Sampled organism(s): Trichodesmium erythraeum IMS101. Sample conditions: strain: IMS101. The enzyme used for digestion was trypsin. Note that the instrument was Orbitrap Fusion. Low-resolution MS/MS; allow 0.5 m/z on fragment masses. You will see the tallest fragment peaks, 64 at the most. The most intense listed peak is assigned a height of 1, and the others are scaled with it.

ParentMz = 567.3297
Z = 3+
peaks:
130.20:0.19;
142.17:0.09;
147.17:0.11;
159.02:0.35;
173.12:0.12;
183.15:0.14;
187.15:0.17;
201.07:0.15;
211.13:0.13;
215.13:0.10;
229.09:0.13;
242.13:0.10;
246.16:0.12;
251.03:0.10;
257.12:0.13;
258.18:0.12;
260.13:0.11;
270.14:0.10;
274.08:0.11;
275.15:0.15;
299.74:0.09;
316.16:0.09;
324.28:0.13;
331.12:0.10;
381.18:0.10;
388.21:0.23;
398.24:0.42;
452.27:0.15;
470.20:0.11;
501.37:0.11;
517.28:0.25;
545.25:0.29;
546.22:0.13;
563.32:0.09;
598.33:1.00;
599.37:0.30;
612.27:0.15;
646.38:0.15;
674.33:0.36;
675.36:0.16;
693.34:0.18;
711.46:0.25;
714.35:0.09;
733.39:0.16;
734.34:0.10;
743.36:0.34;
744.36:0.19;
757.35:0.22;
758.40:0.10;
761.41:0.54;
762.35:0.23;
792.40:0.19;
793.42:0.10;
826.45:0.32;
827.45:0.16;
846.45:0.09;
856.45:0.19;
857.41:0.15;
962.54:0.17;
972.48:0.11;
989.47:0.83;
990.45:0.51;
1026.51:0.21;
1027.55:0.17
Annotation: y1 +K 147.17 | y2 +Q 275.15 | y3 +L 388.21 | y4 +L 501.37 | y5 +P 598.33 | y5++ 299.74 | y6 +L 711.46 | y7 +D 826.45 | y8++ +L 470.20 | y9 +S 1026.51 | b2 +RL 270.14 | b3 +Q 398.24 | b4 +F 545.25 | b5 +E 674.33 | b6 +S 761.41 | b8 +LD 989.47 | y2-H2O 257.12 | b6-H2O 743.36 | b7-H2O 856.45 | a2 242.13 | a4 517.28 | a6 733.39 | b3-NH3 or b6++ 381.18 | b4 M+1 546.22 | y5 M+1 599.37 | b5 M+1 675.36 | b6 M+1 762.35 | y7 M+1 827.45 | b8 M+1 990.45 | y9 M+1 1027.55
Candidate sequences:
#1 RLQFESLDLPLLQK (almost certain, 99%)
Modifications: none
Molecular formula: C78H130N20O22
Calculated mass: 1698.9669 Da
Error: +0.2 ppm
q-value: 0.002
Protein: ATP synthase gamma chain (atpG, Q112Z7)
Organism: Trichodesmium erythraeum
Order not shown by the fragments: R1-L2